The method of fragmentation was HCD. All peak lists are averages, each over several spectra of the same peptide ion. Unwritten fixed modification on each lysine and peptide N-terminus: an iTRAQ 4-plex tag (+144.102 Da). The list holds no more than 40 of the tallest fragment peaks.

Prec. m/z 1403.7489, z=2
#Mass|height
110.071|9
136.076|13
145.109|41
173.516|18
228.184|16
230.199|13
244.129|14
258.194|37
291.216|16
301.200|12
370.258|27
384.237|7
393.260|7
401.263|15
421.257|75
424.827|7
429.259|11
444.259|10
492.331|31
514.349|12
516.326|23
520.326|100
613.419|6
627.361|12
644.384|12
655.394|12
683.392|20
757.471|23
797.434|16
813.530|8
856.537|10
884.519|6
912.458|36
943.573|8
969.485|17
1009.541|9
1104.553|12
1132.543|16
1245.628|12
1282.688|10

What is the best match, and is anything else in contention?
LYVYNDGYLLNYDLSVLQKPQ
Estimated confidence: confident

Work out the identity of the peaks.
244.129 = y2; 516.326 = y3; 644.384 = y4; 757.471 = y5; 856.537 = y6; 943.573 = y7; 258.194 = b1; 421.257 = b2; 520.326 = b3; 683.392 = b4; 797.434 = b5; 912.458 = b6; 969.485 = b7; 1132.543 = b8; 1245.628 = b9; 627.361 = y4-NH3; 230.199 = a1; 393.260 = a2; 492.331 = a3; 655.394 = a4; 1104.553 = a8; 370.258 = internal KP; 401.263 = internal QK; 514.349 = internal LQK; 613.419 = internal VLQK; 136.076 = immonium Y; 145.109 = tag ion

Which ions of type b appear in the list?
b1, b2, b3, b4, b5, b6, b7, b8 and b9.